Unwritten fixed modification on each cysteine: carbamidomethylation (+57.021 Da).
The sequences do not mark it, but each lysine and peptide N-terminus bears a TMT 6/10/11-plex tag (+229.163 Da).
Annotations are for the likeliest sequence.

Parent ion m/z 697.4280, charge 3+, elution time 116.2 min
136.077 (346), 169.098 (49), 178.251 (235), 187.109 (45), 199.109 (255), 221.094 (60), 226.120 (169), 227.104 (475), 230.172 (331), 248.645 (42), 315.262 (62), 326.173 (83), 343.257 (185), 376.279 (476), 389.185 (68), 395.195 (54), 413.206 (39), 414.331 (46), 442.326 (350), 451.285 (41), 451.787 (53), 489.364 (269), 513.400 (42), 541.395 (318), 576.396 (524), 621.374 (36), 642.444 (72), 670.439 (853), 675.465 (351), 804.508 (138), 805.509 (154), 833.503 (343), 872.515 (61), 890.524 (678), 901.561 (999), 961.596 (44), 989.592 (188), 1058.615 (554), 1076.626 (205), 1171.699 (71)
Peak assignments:
mz,ion
376.28,y1
489.36,y2
576.40,y3
675.47,y4
804.51,y5
901.56,y6
451.29,y6 2+
343.26,b1
442.33,b2
541.40,b3
670.44,b4
833.50,b5
890.52,b6
989.59,b7
1076.63,b8
872.52,b6-H2O
1058.62,b8-H2O
1171.70,b9-H2O
315.26,a1
414.33,a2
513.40,a3
642.44,a4
805.51,a5
961.60,a7
169.10,internal VS-H2O
187.11,internal VS
199.11,internal PE-CO
221.09,internal YG
227.10,internal PE
326.17,internal PEV
413.21,internal PEVS
136.08,imm Y
230.17,tag ion
Plausible peptides:
  LVVEYGVSIPEVSLK (prob. 0.99)
Formula: C92[13C]8H166N18[15N]2O27 | Explained intensity: 93% | Bond coverage: 14 of 14 | From protein: Alkaline-shock protein (Dhaf_3506, B8FQ63) | Position in protein: 74-88 | Organism: Desulfitobacterium hafniense

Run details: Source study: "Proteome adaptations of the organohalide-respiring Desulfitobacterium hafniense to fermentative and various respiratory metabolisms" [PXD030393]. Source organism: Desulfitobacterium hafniense DCB-2. Desulfitobacterium hafniense strain DCB-2 was grown in six conditions (pyruvate fermentation and five respiratory combinations of electron donors: pyruvate, lactate, H2; and acceptors: fumarate, the organohalide 3-chloro-4-hydroxyphenylacetate) to identify proteins linked to each energy metabolism. Triplicate cultures (18 samples) were split over two TMT10plex sets with a pooled bridge channel, each set fractionated into 12 OFF-Gel fractions. Peptides were produced with trypsin as the protease. The fragmentation method was HCD, and the measurements were made on Orbitrap Fusion Lumos.